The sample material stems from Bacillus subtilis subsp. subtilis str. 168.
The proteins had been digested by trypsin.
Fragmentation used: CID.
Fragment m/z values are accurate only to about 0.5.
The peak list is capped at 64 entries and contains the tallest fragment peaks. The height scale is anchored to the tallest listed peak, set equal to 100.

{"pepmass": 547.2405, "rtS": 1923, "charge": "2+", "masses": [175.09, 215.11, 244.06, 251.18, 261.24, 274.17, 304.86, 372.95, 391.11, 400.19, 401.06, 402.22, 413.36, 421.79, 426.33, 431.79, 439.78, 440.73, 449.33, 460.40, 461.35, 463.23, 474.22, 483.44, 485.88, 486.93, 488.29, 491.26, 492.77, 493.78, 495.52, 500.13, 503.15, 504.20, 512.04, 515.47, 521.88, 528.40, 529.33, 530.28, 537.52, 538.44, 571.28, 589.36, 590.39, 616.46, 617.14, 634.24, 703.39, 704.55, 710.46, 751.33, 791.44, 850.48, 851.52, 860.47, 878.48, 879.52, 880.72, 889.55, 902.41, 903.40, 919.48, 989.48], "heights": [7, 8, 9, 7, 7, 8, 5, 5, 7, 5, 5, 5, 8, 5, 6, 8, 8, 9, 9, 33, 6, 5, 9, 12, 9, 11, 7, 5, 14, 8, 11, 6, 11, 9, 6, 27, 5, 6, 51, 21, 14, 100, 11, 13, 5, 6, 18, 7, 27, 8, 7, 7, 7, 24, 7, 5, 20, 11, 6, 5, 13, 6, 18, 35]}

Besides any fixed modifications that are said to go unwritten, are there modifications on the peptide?
Yes, it bears oxidation on M3.

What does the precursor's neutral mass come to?
1092.466 Da. Working: subtract the proton mass 1.00728 from the m/z, then multiply by 2.

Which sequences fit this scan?
NEM(ox)NEWVR, probability 0.99

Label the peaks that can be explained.
y1 (175.09), b2 (244.06), y2 (274.17), b3 (391.11), y3 (460.40), y3+i (461.35), b4-NH3 (488.29), p-H2O^2 (538.44), y4-H2O (571.28), y4 (589.36), y4+i (590.39), b5 (634.24), y5 (703.39), y5+i (704.55), y6 (850.48), y6+i (851.52), b7-NH3 (902.41), b7-NH3+i (903.40), b7 (919.48)

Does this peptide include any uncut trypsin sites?
Count: 0.